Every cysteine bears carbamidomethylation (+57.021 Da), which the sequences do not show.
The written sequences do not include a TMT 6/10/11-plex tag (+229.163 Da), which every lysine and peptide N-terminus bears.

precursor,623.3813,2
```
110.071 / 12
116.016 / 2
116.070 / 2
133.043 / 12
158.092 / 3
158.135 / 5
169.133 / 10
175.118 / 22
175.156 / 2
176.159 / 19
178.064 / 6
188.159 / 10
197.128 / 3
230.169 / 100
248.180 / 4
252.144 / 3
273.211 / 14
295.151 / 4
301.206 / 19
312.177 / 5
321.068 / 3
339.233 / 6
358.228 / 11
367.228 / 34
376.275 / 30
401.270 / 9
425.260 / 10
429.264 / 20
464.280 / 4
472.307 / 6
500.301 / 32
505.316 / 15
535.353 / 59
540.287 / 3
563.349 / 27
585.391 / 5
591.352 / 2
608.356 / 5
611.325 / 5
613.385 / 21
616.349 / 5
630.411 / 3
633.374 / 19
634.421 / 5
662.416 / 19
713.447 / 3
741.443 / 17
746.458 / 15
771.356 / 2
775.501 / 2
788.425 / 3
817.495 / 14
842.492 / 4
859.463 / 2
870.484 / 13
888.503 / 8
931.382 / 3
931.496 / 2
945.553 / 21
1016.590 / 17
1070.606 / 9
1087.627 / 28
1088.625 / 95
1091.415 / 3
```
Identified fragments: 376.275 y1 +K, 505.316 y2 +E, 633.374 y3 +Q, 746.458 y4 +L, 817.495 y5 +A, 945.553 y7 +GA, 301.206 b1 +A, 358.228 b2 +G, 429.264 b3 +A, 500.301 b4 +A, 613.385 b5 +L, 741.443 b6 +Q, 870.484 b7 +E, 616.349 y3-NH3, 273.211 a1, 401.270 a3, 472.307 a4, 585.391 a5, 713.447 a6, 842.492 a7, 230.169 tag ion
Match: AGAALQEK (secure, 99%)
Modified residues: only the fixed ones | Molecular formula: C49[13C]8H98N12[15N]2O16 | Cleavages seen: 7 of 7 | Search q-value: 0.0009 | Measured neutral mass: 1244.748 Da | Order not shown by the fragments: none

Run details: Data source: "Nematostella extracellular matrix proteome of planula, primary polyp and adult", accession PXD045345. The sample derives from Nematostella vectensis. Recorded for this sample: material: decellularized mesoglea (extracellular matrix). The digesting enzyme was trypsin. The spectra were recorded on Q Exactive.